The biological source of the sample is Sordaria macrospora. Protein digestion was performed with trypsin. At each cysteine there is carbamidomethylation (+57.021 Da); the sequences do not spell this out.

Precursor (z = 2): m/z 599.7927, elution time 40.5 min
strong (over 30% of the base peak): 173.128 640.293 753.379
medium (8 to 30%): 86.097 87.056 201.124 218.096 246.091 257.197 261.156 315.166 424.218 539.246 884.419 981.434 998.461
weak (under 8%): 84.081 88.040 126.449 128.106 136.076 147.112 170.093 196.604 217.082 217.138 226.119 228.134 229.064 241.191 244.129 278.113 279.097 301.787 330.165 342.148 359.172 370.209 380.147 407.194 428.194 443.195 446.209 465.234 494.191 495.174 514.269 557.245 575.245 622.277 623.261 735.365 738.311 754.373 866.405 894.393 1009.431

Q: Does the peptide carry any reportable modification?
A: No.

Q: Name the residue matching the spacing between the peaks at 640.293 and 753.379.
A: The difference is 113.086, which corresponds to leucine or isoleucine (L/I), residue mass 113.084.

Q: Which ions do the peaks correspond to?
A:
147.112: y1 +K
261.156: y2 +N
424.218: y3 +Y
539.246: y4 +D
640.293: y5 +T
753.379: y6 +L
884.419: y7 +M
998.461: y8 +N
201.124: b2 +SL
315.166: b3 +N
446.209: b4 +M
244.129: y2-NH3
407.194: y3-NH3
622.277: y5-H2O
623.261: y5-NH3
735.365: y6-H2O
866.405: y7-H2O
981.434: y8-NH3
428.194: b4-H2O
173.128: a2
217.082: TD internal
218.096: NM-CO internal
228.134: LN internal
246.091: NM internal
278.113: YN internal
279.097: DY internal
330.165: LTD internal
359.172: LNM internal
380.147: TDY internal
494.191: TDYN internal
84.081: immonium K-NH3
86.097: immonium L/I
87.056: immonium N
88.040: immonium D
136.076: immonium Y

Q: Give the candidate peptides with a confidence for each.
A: SLNMLTDYNK
Probability: 0.99
Other contenders: none found

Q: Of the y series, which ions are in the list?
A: y1, y2, y3, y4, y5, y6, y7 and y8.

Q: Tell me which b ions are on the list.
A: b2, b3 and b4.

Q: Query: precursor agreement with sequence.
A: With a calculated m/z of 599.7923, the error comes to +0.7 ppm.

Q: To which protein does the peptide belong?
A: 4-aminobutyrate aminotransferase (SMACR_01953, A0A8S8ZN27), residues 86 to 95.